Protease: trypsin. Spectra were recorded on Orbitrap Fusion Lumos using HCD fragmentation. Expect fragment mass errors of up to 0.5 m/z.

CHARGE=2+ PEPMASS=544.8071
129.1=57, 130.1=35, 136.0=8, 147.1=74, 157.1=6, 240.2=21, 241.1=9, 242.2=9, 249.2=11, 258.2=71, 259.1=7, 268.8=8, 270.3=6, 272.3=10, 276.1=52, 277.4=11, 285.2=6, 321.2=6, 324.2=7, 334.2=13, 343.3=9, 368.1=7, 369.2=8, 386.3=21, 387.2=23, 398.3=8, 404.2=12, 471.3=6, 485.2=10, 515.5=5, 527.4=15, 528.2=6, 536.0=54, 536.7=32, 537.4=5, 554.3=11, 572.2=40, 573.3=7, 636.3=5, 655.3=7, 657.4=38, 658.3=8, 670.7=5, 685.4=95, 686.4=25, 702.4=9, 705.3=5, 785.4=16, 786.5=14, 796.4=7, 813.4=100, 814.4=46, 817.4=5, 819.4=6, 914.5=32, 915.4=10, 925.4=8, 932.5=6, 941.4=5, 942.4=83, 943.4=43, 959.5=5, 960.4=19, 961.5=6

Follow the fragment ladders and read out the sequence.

For the precursor at m/z 544.8071 in charge state 2+, the neutral mass is 1087.600 Da.

For the y series, read from the C-terminus and start from water plus a proton (19.018):
y1 147.1: +128.1 = K/Q
y2 276.1: +129.0 = E
y3 404.2: +128.1 = K/Q
y? 705.3: +301.1 = perhaps D + W (order unknown)
y? 819.4: +114.1 = N
y? 932.5: +113.1 = L/I
The whole peptide (MH+) lies 156.1 above the last y ion, matching R

b ions in order from the N-terminus, measured from a proton (1.007):
b2 270.3: +269.3 = perhaps L/I + R (order unknown)
b4 485.2: +214.9 = perhaps K/Q + S, or N + T (order unknown)
b5 572.2: +87.0 = S
b6 685.4: +113.2 = L/I
b7 813.4: +128.0 = K/Q
b8 942.4: +129.0 = E
From the end of the b ladder to the whole peptide (MH+, less water): 128.2 = K/Q

The complement of y 705.3 lies 100.9 from b 485.2: T

Answer: the peptide is RLNTSIQEK, with calculated mass 1087.599 Da. The mass differences alone cannot distinguish L from I or K from Q.

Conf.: 0.99
Annotation: a1 at 129.1; y1 at 147.1; b2 at 270.3; y2 at 276.1; b6^2 at 343.3; y3-17 at 387.2; y3 at 404.2; b4 at 485.2; prec-18^2 at 536.0; b5-18 at 554.3; b5 at 572.2; b5 iso1 at 573.3; b6 at 685.4; b6 iso1 at 686.4; y6 at 705.3; a7 at 785.4; b7-17 at 796.4; b7 at 813.4; b7 iso1 at 814.4; y7 at 819.4; b8-17 at 925.4; y8 at 932.5; b8 at 942.4; b8 iso1 at 943.4